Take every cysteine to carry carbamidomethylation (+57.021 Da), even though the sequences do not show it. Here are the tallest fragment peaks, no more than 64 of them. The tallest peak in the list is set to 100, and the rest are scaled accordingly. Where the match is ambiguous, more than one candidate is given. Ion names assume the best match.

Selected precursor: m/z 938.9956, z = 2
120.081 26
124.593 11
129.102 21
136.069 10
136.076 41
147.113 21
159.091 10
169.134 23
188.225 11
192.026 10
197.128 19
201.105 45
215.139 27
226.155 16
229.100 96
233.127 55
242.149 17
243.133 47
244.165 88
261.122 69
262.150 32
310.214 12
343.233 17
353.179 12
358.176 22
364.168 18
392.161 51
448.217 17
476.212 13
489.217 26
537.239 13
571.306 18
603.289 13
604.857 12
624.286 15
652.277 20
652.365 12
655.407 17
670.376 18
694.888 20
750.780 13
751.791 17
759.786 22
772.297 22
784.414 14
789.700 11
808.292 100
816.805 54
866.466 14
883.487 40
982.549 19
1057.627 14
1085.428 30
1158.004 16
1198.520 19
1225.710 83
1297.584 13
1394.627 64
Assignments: y1 (147.113), y2 (244.165), y3 (343.233), y6 (655.407), y10 (1057.627), y12 (1225.710), y13²⁺ (694.888), b2 (261.122), b3 (358.176), b4 (489.217), b5 (652.277), y1-H2O (129.102), y2-H2O (226.155), a2 (233.127), a5 (624.286), internal YPM (392.161), internal PATTSL (571.306), imm. Y (136.076)
Possible identities:
* PYPMYPATTSLVNVVPK 99%
Calculated mass: 1875.9805 Da; Precursor mass error: -2.0 ppm; Source protein: Cyclin-dependent kinase 5 (CDK5, Q00535); Location: 238-254; Protein's organism: Homo sapiens; Neutral mass: 1875.977 Da; Residues whose order the peaks leave open: P1-Y2, P6-A7, T8-L11, V12-V14

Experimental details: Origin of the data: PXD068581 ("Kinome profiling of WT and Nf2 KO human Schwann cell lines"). Source species: Homo sapiens. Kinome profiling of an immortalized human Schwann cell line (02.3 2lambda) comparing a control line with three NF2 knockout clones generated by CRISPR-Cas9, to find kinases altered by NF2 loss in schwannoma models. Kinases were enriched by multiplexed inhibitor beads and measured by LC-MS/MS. Sample details: strain: hTERT ipn02.3 2lambda Schwann cell line; material: cultured Schwann cells; genotype: NF2 knockout; clone: NF2 knockout clone 3; medium: DMEM with 10% fetal bovine serum; extract: multiplexed kinase inhibitor bead (MIB) enrichment. For digestion, trypsin was used. The peptide ions were fragmented by HCD; the mass spectrometer was Q Exactive HF.